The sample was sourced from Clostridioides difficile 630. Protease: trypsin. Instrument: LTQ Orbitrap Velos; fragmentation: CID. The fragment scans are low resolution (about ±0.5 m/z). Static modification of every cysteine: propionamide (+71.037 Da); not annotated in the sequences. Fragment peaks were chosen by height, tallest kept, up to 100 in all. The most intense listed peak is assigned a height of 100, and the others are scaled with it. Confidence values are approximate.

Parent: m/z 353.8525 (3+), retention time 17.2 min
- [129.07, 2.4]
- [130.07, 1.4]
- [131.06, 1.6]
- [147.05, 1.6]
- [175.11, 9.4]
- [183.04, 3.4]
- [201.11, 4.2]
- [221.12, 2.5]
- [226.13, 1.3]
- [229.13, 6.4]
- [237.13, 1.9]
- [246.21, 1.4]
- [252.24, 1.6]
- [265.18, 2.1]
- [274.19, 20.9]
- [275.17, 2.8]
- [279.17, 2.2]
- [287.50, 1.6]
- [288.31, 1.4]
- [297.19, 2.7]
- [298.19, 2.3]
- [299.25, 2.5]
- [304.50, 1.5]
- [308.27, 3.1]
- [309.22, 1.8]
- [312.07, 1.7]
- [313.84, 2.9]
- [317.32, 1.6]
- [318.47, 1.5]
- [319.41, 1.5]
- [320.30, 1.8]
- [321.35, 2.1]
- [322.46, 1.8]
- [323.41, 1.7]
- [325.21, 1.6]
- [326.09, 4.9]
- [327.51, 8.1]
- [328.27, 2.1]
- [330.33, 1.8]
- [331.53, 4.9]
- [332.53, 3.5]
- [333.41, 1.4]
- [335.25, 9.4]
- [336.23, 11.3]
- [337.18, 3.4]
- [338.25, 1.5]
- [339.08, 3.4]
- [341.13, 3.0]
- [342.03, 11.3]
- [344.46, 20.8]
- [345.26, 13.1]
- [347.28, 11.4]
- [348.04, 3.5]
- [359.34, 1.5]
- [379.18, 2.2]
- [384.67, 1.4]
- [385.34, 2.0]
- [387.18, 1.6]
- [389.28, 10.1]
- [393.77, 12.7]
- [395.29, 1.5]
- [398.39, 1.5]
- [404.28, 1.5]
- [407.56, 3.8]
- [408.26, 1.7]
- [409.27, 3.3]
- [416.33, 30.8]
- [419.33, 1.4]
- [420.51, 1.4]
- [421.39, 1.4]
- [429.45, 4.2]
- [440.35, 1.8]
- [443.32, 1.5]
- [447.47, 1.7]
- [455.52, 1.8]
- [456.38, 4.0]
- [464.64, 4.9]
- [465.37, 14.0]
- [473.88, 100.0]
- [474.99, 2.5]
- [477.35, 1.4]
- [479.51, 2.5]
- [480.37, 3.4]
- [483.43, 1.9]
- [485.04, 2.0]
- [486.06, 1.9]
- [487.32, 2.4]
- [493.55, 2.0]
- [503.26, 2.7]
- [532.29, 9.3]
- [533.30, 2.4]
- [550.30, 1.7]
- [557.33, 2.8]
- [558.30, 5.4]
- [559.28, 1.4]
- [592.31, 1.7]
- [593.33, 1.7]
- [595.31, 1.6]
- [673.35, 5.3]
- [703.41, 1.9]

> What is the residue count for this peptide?
Residue count: 9.

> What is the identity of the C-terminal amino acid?
Residue: arginine (R).

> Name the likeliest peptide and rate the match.
  LDKEANDVR, near certain

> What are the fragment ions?
y1 175.11 | a2 201.11 | b2 229.13 | y2 274.19 | b6(2+) 336.23 | y3 389.28 | b7(2+) 393.77 | y7(2+) 416.33 | y8(2+) 473.88 | y4 503.26 | b5 557.33